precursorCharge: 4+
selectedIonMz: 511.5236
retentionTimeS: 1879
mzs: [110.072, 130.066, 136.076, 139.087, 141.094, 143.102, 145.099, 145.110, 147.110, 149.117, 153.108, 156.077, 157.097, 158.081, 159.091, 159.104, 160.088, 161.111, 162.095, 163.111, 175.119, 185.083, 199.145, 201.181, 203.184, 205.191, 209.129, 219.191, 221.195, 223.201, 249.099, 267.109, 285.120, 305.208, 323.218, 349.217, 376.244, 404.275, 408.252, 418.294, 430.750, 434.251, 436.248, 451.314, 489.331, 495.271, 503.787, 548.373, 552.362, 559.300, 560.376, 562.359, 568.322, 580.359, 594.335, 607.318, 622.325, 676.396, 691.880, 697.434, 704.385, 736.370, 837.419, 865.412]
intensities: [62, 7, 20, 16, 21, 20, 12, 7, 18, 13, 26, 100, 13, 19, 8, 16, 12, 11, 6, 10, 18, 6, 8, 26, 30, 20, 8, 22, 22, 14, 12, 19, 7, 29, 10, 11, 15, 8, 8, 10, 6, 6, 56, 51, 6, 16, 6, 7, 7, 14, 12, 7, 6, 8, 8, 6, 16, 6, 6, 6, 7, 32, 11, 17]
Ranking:
1. [+304.2054]-AIAHYEQQM[+15.9949]AEK[+304.2054] (prob. 99%)
Calculated monoisotopic mass: 2042.0716 Da
Precursor mass error: -3.1 ppm
Bond coverage: 9 of 11
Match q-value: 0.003
Protein match: Guanylate binding protein 1 (GBP1, W5TZE9)
Protein positions: 328-339
Species: Sus scrofa
Neutral mass: 2042.065 Da
Peak annotations: 110.072: imm. H, 136.076: imm. Y, 349.217: b4^2, 376.244: b1, 430.750: b5^2, 451.314: y1, 489.331: b2, 495.271: b6^2, 559.300: b7^2, 560.376: b3, 562.359: y2-H2O, 580.359: y2, 697.434: b4

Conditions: Sampled organism(s): Sus scrofa domesticus. Sample details: run type: fraction series; strain: Duroc x Landrace x Large White crossbred; material: longissimus dorsi skeletal muscle; multiplexed diets: control (1.31% lysine), lysine deficiency (0.83% lysine), lysine rescue, pooled reference; fraction: 8. Digestion protease: trypsin. Instrument: Orbitrap Fusion; fragmentation: HCD.